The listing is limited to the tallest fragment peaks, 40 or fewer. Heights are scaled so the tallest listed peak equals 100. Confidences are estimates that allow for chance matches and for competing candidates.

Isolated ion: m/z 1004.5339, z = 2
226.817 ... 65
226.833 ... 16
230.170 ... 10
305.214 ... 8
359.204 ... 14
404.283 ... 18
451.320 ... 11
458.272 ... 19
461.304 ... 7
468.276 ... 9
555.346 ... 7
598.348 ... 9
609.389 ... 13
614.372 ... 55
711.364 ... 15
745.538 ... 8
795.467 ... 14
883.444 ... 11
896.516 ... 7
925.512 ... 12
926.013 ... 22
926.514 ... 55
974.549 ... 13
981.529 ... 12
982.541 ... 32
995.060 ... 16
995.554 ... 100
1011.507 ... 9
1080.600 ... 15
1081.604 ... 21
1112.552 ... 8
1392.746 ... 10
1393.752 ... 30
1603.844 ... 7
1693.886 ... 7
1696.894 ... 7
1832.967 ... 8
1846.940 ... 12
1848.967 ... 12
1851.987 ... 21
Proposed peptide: (+304.21)-YENTAQTTWGTK(+304.21)
ID confidence: confident
Elemental formula: C77[13C]14H140N18[15N]4O28
Theoretical neutral mass: 2007.0559 Da
Precursor mass error: -1.3 ppm
Explained intensity: 18%
Bond coverage: 8 of 11
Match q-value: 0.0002
From protein: Glycosyltransferase RgtA/B/C/D-like domain-containing protein (Bd2859, Q6MJC2)
Organism: Bdellovibrio bacteriovorus
Observed mass: 2007.053 Da
Stretches of unproven order: E2-N3, T4-A5, G10-T11
Peak identities:
226.817 ... 65 ?
226.833 ... 16 ?
230.170 ... 10 ?
305.214 ... 8 cleaved tag
359.204 ... 14 ?
404.283 ... 18 ?
451.320 ... 11 y1+
458.272 ... 19 ?
461.304 ... 7 ?
468.276 ... 9 b1+
555.346 ... 7 ?
598.348 ... 9 ?
609.389 ... 13 y3+
614.372 ... 55 ?
711.364 ... 15 b3+
745.538 ... 8 ?
795.467 ... 14 y4+
883.444 ... 11 b5+
896.516 ... 7 y5+
925.512 ... 12 ?
926.013 ... 22 ?
926.514 ... 55 ?
974.549 ... 13 ?
981.529 ... 12 ?
982.541 ... 32 ?
995.060 ... 16 ?
995.554 ... 100 ?
1011.507 ... 9 b6+
1080.600 ... 15 ?
1081.604 ... 21 ?
1112.552 ... 8 b7+
1392.746 ... 10 ?
1393.752 ... 30 y10-H2O+
1603.844 ... 7 ?
1693.886 ... 7 ?
1696.894 ... 7 ?
1832.967 ... 8 ?
1846.940 ... 12 ?
1848.967 ... 12 ?
1851.987 ... 21 ?
Likely co-fragmented peptide: (+304.21)-VGGATYQVPVDVRPSR (2+, m/z 1003.06): y3+ 359.204, b2+ 461.304, y5+ 614.372, b7+ 981.529, b8+ 1080.600

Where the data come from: Species of origin: Bdellovibrio bacteriovorus HD100. Experimental condition: strain: HD100 and K-12 MG1655; material: cell pellet; genotype: wild type; medium: Ca/HEPES buffer. The proteins had been digested by trypsin. Acquisition was done on Orbitrap Fusion Lumos.